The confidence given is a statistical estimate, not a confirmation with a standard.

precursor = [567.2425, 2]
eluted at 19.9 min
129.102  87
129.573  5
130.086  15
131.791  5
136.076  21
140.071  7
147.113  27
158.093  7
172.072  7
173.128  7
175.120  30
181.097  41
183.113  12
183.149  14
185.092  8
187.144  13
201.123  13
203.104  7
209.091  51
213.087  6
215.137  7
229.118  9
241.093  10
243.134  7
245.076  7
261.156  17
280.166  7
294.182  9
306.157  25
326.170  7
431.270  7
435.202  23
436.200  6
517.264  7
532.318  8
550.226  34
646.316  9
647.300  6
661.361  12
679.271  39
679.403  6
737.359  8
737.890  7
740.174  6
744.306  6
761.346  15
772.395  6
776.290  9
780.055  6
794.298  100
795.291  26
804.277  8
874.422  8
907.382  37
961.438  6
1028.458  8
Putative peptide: EPIDEDEMR (prob. 99%)
PTMs: none
Precursor error: -0.2 ppm
Bonds covered: 7 of 8
Measured neutral mass: 1132.470 Da
Order not fixed by the main ion series: E1-P2
Peaks accounted for: y(1)-NH3 (158.093), y(1) (175.120), b(2)-H2O (209.091), y(2) (306.157), PID internal (326.170), y(3) (435.202), y(4) (550.226), y(5) (679.271), y(6)-H2O (776.290), y(6) (794.298), y(7) (907.382)

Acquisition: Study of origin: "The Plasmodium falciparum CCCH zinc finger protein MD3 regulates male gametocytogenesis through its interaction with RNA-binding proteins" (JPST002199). Experimental condition: organism: Plasmodium falciparum. The proteins had been digested by trypsin. The spectra were recorded with HCD fragmentation.